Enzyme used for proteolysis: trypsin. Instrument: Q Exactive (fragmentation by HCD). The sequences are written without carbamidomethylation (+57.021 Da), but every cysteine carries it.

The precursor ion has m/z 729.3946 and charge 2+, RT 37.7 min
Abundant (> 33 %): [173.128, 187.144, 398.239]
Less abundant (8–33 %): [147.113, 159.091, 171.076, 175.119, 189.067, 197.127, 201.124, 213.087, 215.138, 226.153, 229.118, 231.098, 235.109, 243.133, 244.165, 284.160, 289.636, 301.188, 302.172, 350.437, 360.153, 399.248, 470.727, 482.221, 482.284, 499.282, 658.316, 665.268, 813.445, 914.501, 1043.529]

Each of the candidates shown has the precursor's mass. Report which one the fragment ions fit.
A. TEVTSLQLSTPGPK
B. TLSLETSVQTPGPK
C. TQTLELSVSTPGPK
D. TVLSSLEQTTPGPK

B, i.e. TLSLETSVQTPGPK. Totals of matched b and y ions: 6 for A, 10 for B, 5 for C and 6 for D.

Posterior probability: 99%
Ions assigned: 147.113 y1, 173.128 int(LS-CO), 187.144 a2, 197.127 b2-H2O, 201.124 int(LS), 213.087 int(ET-H2O), 215.138 b2, 226.153 y2-H2O, 231.098 int(ET), 243.133 int(LE), 244.165 y2, 284.160 b3-H2O, 301.188 y3, 302.172 b3, 398.239 y4, 499.282 y5, 813.445 y8, 914.501 y9, 1043.529 y10